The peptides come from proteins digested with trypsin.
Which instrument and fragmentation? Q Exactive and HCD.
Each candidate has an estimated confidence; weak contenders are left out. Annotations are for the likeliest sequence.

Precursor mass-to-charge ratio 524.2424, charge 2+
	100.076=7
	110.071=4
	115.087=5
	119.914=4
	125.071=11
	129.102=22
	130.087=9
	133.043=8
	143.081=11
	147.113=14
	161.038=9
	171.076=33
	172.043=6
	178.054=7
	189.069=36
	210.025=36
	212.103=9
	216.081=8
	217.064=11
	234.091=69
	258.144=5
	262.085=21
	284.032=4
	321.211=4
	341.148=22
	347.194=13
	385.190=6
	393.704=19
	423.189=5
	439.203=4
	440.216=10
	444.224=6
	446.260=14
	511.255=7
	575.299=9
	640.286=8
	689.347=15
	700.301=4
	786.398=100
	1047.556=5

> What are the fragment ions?
mz,ion
147.113,y1 +K
347.194,y3 +AE
446.260,y4 +V
575.299,y5 +E
689.347,y6 +N
786.398,y7 +P
393.704,y7^2
444.224,y8^2 +T
262.085,b2 +C(+57.02)T
129.102,y1-18
130.087,y1-17
258.144,y2-18
385.190,y7-17^2
133.043,a1
234.091,a2
212.103,int PN
341.148,int PNE
440.216,int PNEV

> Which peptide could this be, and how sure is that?
C(+57.02)TPNEVAEK (confidence 0.99)

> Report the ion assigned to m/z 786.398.
m/z 786.398 is assigned as y7, that is, the last 7 residues (PNEVAEK), charge 1+.